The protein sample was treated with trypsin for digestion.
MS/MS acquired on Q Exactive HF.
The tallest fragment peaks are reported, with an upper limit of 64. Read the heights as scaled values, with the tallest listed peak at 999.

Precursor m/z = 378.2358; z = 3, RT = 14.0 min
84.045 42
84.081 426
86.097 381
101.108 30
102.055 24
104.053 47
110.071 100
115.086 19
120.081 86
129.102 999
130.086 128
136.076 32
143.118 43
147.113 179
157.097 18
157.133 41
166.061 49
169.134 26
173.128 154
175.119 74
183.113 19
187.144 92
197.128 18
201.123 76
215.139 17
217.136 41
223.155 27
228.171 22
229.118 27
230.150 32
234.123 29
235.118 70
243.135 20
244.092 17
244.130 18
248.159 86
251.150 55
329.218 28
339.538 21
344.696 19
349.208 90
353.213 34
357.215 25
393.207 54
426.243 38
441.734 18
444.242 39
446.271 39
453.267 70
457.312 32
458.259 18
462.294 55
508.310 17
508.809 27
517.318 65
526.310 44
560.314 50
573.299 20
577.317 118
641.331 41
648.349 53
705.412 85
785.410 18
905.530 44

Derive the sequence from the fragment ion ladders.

At charge 3+, a precursor m/z of 378.2358 gives a neutral mass of 1131.686 Da.

y series | from C-terminus | start H2O + H+ (19.018):
y1 147.113: +128.095 = K
y2 248.159: +101.046 = T
y3 349.208: +101.049 = T
y4 462.294: +113.086 = L/I
y5 577.317: +115.023 = D
y6 705.412: +128.095 = K
y8 905.530: +200.118 = possibly L/I + S, or T + V
Spacing between the final y ion and MH+: 227.16 = possibly K + V

Putting the steps together: [gap 227.16][gap 200.118]KDLTTK. This is not a full sequence. Mass does not tell L from I, so L stands for either.

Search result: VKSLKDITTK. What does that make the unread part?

VK weighs 227.163, for the gap of 227.16.
SL weighs 200.116, for the gap of 200.118.
Calculated mass 1131.686 Da; observed 1131.686 Da.

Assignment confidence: 0.99
Labelled peaks:
ion	m/z
y1-H2O+	129.102
imm(K-NH3)	84.081
imm(L/I)	86.097
y1+	147.113
y1-NH3+	130.086
y5+	577.317
y3+	349.208
y2+	248.159
y6+	705.412
y8++	453.267
y9++	517.318
y4+	462.294
y8+	905.530
SLKD internal	444.242
y6++	353.213
y2-H2O+	230.150
KSLK internal	457.312
imm(K)	101.108
KSL internal	329.218
y9-NH3++	508.809
LKD internal	357.215
b2+	228.171
y6-NH3++	344.696
KDIT internal	458.259
y9-H2O++	508.310